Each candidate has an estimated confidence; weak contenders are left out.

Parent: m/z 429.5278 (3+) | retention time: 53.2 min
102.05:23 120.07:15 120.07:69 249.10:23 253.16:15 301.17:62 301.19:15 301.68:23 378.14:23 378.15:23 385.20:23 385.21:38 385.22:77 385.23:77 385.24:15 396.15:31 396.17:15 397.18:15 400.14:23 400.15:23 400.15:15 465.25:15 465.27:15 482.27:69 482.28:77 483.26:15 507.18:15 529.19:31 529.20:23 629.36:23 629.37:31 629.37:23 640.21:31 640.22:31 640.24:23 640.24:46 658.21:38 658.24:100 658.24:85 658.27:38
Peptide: LRDPFEEHED - 99%
PTMs: none
Formula: C55H79N15O21
Theoretical neutral mass: 1285.5575 Da
Precursor error: +3.2 ppm
Explained intensity: 31%
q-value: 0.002
Species: Chlamydomonas reinhardtii
Observed mass: 1285.562 Da
Peak labels: 400.15: y3; 529.19: y4; 658.24: y5; 385.22: b3; 482.27: b4; 629.36: b5; 640.22: y5-H2O; 465.25: b4-NH3; 378.14: int(EEH-H2O); 396.15: int(EEH)

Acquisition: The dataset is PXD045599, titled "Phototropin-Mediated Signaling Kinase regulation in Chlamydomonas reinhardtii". The sample was taken from Chlamydomonas reinhardtii. The protease here was trypsin. Spectrometer: TripleTOF 5600.